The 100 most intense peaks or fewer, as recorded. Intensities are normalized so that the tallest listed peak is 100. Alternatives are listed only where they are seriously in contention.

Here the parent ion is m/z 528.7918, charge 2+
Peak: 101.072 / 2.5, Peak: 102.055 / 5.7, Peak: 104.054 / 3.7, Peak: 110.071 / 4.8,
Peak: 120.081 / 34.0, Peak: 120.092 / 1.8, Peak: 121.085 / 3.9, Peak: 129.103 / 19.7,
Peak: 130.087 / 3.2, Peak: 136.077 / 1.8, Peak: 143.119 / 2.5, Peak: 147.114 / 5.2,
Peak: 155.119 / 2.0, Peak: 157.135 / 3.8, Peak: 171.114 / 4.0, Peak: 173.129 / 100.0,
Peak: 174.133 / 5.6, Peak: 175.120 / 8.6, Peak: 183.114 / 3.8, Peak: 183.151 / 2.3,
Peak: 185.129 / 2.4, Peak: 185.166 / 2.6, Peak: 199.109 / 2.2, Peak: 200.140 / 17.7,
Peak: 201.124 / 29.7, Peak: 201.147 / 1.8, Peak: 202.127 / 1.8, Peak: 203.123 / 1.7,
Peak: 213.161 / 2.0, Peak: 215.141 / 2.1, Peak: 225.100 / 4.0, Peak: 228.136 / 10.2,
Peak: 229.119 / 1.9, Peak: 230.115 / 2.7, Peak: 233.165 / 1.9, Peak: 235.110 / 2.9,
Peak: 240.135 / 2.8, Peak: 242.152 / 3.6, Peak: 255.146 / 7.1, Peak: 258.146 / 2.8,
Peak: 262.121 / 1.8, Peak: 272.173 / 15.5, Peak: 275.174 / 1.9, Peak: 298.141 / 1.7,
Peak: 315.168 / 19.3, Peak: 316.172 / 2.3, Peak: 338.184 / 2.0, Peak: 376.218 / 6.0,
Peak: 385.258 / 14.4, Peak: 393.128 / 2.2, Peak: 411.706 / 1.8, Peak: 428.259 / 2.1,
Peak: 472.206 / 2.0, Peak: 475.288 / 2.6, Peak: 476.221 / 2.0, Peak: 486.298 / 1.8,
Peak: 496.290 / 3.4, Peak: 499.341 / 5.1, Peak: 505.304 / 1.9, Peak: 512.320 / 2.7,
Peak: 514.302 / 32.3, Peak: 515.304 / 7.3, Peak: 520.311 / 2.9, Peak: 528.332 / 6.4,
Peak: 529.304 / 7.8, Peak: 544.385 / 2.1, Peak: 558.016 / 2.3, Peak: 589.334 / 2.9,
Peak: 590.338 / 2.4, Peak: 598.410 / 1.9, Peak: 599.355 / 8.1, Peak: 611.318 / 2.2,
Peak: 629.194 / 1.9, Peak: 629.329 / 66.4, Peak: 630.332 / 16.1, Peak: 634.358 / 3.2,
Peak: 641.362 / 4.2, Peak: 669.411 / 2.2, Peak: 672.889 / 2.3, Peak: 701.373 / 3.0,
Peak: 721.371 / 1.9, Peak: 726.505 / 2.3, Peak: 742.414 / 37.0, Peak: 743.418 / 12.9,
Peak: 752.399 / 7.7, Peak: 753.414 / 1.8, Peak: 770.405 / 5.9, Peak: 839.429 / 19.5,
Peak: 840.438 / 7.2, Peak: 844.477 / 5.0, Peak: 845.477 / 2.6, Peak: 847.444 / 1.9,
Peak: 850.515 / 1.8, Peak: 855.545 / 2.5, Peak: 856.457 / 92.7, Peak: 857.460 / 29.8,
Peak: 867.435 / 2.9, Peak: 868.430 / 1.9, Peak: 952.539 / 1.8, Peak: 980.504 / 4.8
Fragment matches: 175.120 -> y1 +R; 272.173 -> y2 +P; 385.258 -> y3 +L; 514.302 -> y4 +E; 629.329 -> y5 +D; 742.414 -> y6 +L; 856.457 -> y7 +N; 201.124 -> b2 +SL; 315.168 -> b3 +N; 255.146 -> y2-NH3; 496.290 -> y4-H2O; 611.318 -> y5-H2O; 839.429 -> y7-NH3; 183.114 -> b2-H2O; 298.141 -> b3-NH3; 173.129 -> a2; 200.140 -> int(LN-CO); 228.136 -> int(LN); 229.119 -> int(LD); 472.206 -> int(NLDE); 102.055 -> imm E; 174.133 -> a2 isotope; 202.127 -> b2 isotope; 316.172 -> b3 isotope; 515.304 -> y4 isotope; 630.332 -> y5 isotope; 743.418 -> y6 isotope; 840.438 -> y7-NH3 isotope; 857.460 -> y7 isotope
Assignment: SLNLDELPR
How sure: 0.99
PTMs: none; Calculated mass: 1055.5611 Da; Error: +7.5 ppm; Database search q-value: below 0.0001; From protein: GTP 3',8-cyclase (moaA, A0A8S0X4F2); Protein positions: 163-171; Protein's organism: Acididesulfobacillus acetoxydans; Precursor neutral mass: 1055.569 Da; Stretches of unproven order: S1-L2
Looks chimeric with: LRLEEEFGGEVEKVPVKR (4+, m/z 529.29): 499.341 -> y4; 512.320 -> b4; 598.410 -> y5; 641.362 -> b5; 726.505 -> y6; 770.405 -> b6; 855.545 -> y7

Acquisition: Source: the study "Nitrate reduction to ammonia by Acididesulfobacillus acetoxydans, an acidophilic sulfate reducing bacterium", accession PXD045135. The sample was prepared from Acididesulfobacillus acetoxydans. The sample: strain: DSM 29876; material: cells; medium: anoxic basal medium with glycerol and yeast extract; time: mid-exponential phase; treatment: nitrate as electron acceptor (20 mM nitrate). Digestion was done with trypsin. Fragment spectra were generated by HCD and measured on Orbitrap Exploris 480.